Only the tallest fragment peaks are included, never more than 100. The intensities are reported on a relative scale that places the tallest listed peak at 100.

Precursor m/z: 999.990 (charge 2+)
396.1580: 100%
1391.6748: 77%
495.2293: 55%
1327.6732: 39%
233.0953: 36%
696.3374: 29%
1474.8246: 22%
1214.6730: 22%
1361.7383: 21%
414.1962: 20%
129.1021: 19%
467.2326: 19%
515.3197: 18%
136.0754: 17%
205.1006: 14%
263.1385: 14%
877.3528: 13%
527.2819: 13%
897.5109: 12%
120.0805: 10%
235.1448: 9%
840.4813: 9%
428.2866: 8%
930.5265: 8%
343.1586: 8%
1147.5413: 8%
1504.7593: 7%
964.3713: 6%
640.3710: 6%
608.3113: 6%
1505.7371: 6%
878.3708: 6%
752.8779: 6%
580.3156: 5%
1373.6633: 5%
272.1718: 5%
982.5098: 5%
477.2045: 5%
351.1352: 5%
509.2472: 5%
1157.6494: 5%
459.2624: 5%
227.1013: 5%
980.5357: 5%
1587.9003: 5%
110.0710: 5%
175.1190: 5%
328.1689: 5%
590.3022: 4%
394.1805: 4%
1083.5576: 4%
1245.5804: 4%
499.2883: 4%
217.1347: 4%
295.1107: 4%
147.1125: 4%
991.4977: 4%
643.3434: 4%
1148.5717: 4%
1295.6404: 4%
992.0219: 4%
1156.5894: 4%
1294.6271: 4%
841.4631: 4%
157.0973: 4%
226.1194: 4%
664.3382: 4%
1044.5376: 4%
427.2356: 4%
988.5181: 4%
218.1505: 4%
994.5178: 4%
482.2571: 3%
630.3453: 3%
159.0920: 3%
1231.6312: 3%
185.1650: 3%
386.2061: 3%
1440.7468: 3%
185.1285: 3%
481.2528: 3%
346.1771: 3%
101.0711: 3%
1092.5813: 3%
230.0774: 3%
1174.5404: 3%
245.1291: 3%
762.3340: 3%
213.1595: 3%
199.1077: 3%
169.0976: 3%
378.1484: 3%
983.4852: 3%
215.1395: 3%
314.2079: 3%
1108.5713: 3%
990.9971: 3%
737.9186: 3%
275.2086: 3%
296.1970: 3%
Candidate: TMYVIPFCM[+15.9949]GPLDSPLAK
Est. probability: 99%
Could also be: none
Modifications: oxidation on M9
Matched intensity: 65%
Bonds covered: 14 of 17
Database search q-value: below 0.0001
From protein: Phosphoenolpyruvate carboxykinase [GTP] (pckG, B2URF0)
Protein's organism: Akkermansia muciniphila
Measured neutral mass: 1997.965 Da
Order not shown by the fragments: T1-M2, P11-L12, P15-L16
Explained peaks:
- 147.1125: y1
- 218.1505: y2
- 428.2866: y4
- 515.3197: y5
- 630.3453: y6
- 840.4813: y8
- 897.5109: y9
- 1044.5376: y10
- 1147.5413: y11
- 1294.6271: y12
- 1391.6748: y13
- 696.3374: y13(2+)
- 1504.7593: y14
- 752.8779: y14(2+)
- 233.0953: b2
- 396.1580: b3
- 495.2293: b4
- 608.3113: b5
- 129.1021: y1-18
- 314.2079: y3-17
- 980.5357: y10-64
- 1327.6732: y13-64
- 1373.6633: y13-18
- 664.3382: y13-64(2+)
- 1440.7468: y14-64
- 378.1484: b3-18
- 590.3022: b5-18
- 205.1006: a2
- 467.2326: a4
- 580.3156: a5
- 990.9971: prec-18(2+)
- 185.1285: int(LA)
- 185.1650: int(VI-28)
- 213.1595: int(VI)
- 217.1347: int(PF-28)
- 235.1448: int(YV-28)
- 245.1291: int(PF)
- 263.1385: int(YV)
- 295.1107: int(MY)
- 394.1805: int(MYV)
- 120.0805: immonium F
- 136.0754: immonium Y
- 991.4977: prec-18(2+) isotope
- 1295.6404: y12 isotope

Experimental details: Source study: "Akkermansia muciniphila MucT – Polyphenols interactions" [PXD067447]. Sampled organism(s): Akkermansia muciniphila ATCC BAA-835. Digestion enzyme: trypsin. Peptides were fragmented with HCD and the spectra were recorded on Orbitrap Exploris 480.